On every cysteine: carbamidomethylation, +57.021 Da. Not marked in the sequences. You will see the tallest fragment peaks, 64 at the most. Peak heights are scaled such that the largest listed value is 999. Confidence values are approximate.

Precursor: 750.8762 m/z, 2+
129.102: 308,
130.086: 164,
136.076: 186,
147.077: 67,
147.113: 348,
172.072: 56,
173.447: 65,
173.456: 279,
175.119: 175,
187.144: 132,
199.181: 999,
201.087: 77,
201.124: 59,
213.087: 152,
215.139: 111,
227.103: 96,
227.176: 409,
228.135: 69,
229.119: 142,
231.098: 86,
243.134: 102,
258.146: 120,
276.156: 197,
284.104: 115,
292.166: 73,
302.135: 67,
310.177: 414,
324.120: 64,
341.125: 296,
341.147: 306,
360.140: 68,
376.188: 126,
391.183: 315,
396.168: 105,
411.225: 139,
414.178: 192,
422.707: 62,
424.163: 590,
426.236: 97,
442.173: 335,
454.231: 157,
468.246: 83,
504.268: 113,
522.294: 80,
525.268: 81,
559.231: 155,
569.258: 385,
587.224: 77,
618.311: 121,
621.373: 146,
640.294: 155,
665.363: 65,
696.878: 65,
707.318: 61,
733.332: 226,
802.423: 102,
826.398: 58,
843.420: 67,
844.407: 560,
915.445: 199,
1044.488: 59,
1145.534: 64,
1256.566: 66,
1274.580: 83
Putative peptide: LIETEAPENIN[Deamidated]EK
Certainty: 0.99
Other possibilities: none
Chemical formula: C64H105N15O26
Theoretical neutral mass: 1499.7355 Da
Precursor mass error: +1.6 ppm
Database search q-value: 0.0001
From protein: Tetratricopeptide repeat protein (HMPREF0397_0107, D5RA72)
Species: Fusobacterium nucleatum
Residues the ladder does not order: P7-E8
Peaks accounted for:
129.10 y1-H2O
130.09 y1-NH3
147.11 y1
199.18 a2
227.18 b2
258.15 y2-H2O
276.16 y2
302.14 internal TEA
341.15 internal PEN
360.14 internal ETE
391.18 y3
422.71 y7^2+
454.23 internal PENI
504.27 y4
569.26 internal PENIN[Deamidated]
618.31 y5
826.40 y7-H2O
844.41 y7
915.45 y8
1044.49 y9
1145.53 y10
1256.57 y11-H2O
1274.58 y11

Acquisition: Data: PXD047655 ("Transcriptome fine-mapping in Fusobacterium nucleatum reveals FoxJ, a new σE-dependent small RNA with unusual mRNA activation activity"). The sample was obtained from Fusobacterium nucleatum subsp. nucleatum ATCC 23726. Protease: trypsin. Precursors were fragmented using HCD; instrument: Orbitrap Fusion.